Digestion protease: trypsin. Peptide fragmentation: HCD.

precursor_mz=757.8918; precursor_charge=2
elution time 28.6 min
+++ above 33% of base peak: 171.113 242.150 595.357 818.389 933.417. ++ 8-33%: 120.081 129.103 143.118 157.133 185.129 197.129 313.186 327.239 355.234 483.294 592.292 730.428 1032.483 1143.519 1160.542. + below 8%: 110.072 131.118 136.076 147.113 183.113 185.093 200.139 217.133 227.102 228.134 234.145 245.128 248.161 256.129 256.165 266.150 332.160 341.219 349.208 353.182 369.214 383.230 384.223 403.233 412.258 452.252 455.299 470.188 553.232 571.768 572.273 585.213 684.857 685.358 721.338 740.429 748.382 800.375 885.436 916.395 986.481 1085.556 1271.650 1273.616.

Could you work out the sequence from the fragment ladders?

Precursor neutral mass is 1513.769 Da (m/z 757.8918, charge state 2+).

Stepping through the y ions from the C-terminus, beginning from water plus a proton (19.018):
y1 147.113: +128.095 = K
y2 248.161: +101.048 = T
y3 349.208: +101.047 = T
y(n) 592.292: +243.084 = tentatively D + Q, or E + N, or G + W, order unknown
y(n) 721.338: +129.046 = E
y(n) 818.389: +97.051 = P
y(n) 933.417: +115.028 = D
y(n) 1032.483: +99.066 = V
y(n) 1160.542: +128.059 = Q
y(n) 1273.616: +113.074 = L/I
Spacing between the final y ion and MH+: 241.16 = tentatively K + L/I, or L/I + Q, order unknown

Reading from the N-terminal end, the b series starts at a proton (1.007):
b2 171.113: +170.106 = tentatively A + V, or G + L/I, order unknown
b3 242.150: +71.037 = A
b4 355.234: +113.084 = L/I
b5 483.294: +128.060 = Q

Together the steps give [170.106 Da]ALQVDPE[243.084 Da]TTK, with each open stretch written as its mass. I and L are not distinguished.

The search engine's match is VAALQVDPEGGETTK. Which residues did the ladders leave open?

170.106 Da is VA, whose residues add up to 170.106.
243.084 Da is GGE, whose residues add up to 243.086.
Peptide mass: 1513.762 Da (calculated).

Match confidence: 99%
What each peak is: {"y1-H2O": 129.10, "a2": 143.12, "y1": 147.11, "internal AL-CO": 157.13, "b2": 171.11, "internal AL": 185.13, "internal QV-CO": 200.14, "internal PE": 227.10, "internal QV": 228.13, "b3": 242.15, "y2": 248.16, "internal AAL": 256.17, "internal ALQ": 313.19, "a4": 327.24, "internal LQV": 341.22, "y3": 349.21, "b4": 355.23, "internal AALQ": 384.22, "internal ALQV": 412.26, "a5": 455.30, "internal PEGGE": 470.19, "b5": 483.29, "y11-H2O++": 571.77, "y6": 592.29, "y7": 721.34, "y8-H2O": 800.38, "y8": 818.39, "y9-NH3": 916.40, "y9": 933.42, "y10": 1032.48, "y11-NH3": 1143.52, "y11": 1160.54, "y12": 1273.62}